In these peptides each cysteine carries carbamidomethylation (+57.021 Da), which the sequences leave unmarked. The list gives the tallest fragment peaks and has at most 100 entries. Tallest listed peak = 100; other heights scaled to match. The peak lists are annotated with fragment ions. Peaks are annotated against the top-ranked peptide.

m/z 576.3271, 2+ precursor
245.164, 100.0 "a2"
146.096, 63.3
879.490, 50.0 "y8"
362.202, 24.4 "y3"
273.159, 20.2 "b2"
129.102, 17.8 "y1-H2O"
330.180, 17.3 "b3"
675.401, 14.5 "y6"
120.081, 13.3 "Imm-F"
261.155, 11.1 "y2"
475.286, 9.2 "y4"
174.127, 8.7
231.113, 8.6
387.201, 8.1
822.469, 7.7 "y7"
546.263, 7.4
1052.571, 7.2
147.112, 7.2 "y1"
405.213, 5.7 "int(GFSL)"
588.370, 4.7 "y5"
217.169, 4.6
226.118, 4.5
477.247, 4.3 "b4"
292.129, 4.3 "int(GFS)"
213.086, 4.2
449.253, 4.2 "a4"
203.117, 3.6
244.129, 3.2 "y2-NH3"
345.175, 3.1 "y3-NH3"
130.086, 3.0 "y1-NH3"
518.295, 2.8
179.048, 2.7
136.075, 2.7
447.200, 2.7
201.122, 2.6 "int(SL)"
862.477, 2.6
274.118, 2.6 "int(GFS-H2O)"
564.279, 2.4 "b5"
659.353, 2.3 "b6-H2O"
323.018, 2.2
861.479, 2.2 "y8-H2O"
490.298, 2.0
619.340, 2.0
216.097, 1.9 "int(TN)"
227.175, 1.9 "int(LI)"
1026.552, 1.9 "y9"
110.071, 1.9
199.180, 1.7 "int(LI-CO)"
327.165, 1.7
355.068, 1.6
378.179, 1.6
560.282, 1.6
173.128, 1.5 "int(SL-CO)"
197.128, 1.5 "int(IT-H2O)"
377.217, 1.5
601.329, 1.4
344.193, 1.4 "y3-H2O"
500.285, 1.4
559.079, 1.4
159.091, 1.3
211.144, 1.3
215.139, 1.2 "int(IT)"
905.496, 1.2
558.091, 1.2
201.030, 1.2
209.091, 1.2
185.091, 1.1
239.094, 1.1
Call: (+26.02)-VFGFSLITNK (more likely than not)

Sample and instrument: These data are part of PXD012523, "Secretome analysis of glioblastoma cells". Biological source: Homo sapiens. The sample: strain: LN308 glioblastoma cell line; material: conditioned medium (secretome); medium: serum-free DMEM; extract: ethanol-precipitated proteins, tryptic digest. The protein sample was treated with trypsin for digestion. Recorded on Q Exactive.